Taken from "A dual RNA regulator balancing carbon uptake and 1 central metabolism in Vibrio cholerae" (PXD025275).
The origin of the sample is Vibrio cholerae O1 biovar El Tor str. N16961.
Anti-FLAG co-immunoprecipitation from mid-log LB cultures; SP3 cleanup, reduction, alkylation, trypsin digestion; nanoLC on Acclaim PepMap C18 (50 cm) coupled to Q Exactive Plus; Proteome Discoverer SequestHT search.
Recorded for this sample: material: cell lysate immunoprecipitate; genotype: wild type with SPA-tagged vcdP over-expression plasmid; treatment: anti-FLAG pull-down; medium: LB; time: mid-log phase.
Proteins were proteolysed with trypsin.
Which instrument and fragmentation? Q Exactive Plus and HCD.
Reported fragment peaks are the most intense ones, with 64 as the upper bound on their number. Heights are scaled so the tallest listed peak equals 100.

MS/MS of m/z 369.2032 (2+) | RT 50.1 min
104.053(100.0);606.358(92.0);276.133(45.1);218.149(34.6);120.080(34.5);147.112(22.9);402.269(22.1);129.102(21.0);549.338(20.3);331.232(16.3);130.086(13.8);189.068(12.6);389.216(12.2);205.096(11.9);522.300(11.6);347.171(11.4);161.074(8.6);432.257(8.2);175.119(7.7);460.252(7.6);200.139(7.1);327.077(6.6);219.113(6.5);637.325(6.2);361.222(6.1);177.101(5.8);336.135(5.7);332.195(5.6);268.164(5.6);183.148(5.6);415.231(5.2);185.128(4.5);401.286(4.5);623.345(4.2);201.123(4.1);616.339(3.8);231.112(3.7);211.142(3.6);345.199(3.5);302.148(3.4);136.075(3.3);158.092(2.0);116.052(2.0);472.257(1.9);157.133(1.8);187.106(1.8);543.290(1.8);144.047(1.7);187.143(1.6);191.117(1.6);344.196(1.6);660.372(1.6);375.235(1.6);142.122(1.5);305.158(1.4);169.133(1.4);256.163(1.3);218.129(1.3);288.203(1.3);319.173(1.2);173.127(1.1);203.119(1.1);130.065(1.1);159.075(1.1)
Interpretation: MGFALAK
P(correct): 0.99
Formula: C34H56N8O8S
Theoretical neutral mass: 736.3942 Da
Intensity explained: 78%
Bonds covered: 6 of 6
Source protein: Coenzyme A biosynthesis bifunctional protein CoaBC (coaBC, Q9KVD1)
Residues: 216-222
Residues the ladder does not order: none
Peak identities:
104.053  imm. M
120.080  imm. F
129.102  y1-H2O
130.086  y1-NH3
147.112  y1
157.133  internal-AL-CO
161.074  a2
177.101  internal-GF-CO
185.128  internal-AL
189.068  b2
191.117  internal-FA-CO
200.139  y2-H2O
201.123  y2-NH3
205.096  internal-GF
218.149  y2
219.113  internal-FA
256.163  internal-ALA
276.133  internal-GFA
331.232  y3
332.195  internal-FAL
336.135  b3
389.216  internal-GFAL
402.269  y4
549.338  y5
606.358  y6